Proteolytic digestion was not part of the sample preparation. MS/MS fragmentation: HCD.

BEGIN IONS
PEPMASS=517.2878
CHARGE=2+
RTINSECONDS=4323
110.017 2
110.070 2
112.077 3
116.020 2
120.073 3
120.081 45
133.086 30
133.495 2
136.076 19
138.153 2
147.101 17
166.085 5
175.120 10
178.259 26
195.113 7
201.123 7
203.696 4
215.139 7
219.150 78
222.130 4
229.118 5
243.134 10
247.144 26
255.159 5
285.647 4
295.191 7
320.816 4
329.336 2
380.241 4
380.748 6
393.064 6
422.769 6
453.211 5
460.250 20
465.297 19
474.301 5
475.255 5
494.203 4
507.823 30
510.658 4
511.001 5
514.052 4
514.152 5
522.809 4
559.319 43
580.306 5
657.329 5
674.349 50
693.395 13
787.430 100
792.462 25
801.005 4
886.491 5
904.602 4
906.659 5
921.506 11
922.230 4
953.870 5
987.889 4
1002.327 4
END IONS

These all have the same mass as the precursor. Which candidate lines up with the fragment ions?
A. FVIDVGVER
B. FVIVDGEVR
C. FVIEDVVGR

FVIDVGVER, option A.

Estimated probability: 99%
Peak labels: 787.430 [y7] | 219.150 [a2] | 674.349 [y6] | 120.081 [F immonium] | 559.319 [y5] | 247.144 [b2] | 460.250 [y4] | 175.120 [y1] | 201.123 [internal ID-CO] | 886.491 [y8] | 229.118 [internal ID] | 475.255 [b4]